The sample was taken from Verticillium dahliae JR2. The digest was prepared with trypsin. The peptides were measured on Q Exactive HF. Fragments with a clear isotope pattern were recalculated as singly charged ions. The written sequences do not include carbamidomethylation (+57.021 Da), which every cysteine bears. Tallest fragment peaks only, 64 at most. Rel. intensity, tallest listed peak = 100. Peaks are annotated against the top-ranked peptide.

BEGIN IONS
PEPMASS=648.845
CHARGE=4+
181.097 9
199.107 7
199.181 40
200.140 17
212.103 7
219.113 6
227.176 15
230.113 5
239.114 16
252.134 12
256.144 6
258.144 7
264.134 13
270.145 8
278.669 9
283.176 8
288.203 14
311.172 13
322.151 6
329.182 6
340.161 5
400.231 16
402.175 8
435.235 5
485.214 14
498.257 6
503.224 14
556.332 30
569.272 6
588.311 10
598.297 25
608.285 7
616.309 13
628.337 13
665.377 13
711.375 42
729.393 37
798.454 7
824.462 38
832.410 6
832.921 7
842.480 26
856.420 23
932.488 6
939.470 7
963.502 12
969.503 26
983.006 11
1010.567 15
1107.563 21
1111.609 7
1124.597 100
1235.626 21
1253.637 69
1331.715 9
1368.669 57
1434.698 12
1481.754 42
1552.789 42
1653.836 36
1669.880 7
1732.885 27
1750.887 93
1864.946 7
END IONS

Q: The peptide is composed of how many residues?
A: 22 residues.

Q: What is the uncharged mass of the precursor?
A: Evaluating 4 × (m/z − 1.00728) gives 2591.351 Da.

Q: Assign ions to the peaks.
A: 400.231 -> y_3, 556.332 -> y_4, 278.669 -> y_4++, 1124.597 -> y_9, 1253.637 -> y_10, 1368.669 -> y_11, 1481.754 -> y_12, 1552.789 -> y_13, 1653.836 -> y_14, 1750.887 -> y_15, 932.488 -> y_16++, 983.006 -> y_17++, 227.176 -> b_2, 729.393 -> b_6, 842.480 -> b_7, 1111.609 -> b_10, 1107.563 -> y_9-NH3, 1235.626 -> y_10-H2O, 1732.885 -> y_15-H2O, 711.375 -> b_6-H2O, 824.462 -> b_7-H2O, 199.181 -> a_2, 181.097 -> internal-PT-H2O, 199.107 -> internal-PT, 239.114 -> internal-TH, 252.134 -> internal-PTA-H2O, 270.145 -> internal-PTA, 322.151 -> internal-THT-H2O, 340.161 -> internal-THT, 402.175 -> internal-YTH, 498.257 -> internal-PTALD, 503.224 -> internal-YTHT, 569.272 -> internal-PWLGD

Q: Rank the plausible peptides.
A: ILYTHTIPTALDEPWLGDRPQR
ID confidence: 99%

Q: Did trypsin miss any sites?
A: There are none.

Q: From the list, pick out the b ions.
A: b2, b6, b7 and b10.

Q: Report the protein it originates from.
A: FAS1 domain-containing protein (BJF96_g4005, A0AA44WN46), residues 176 to 197 (other genes whose proteins hold it: 1).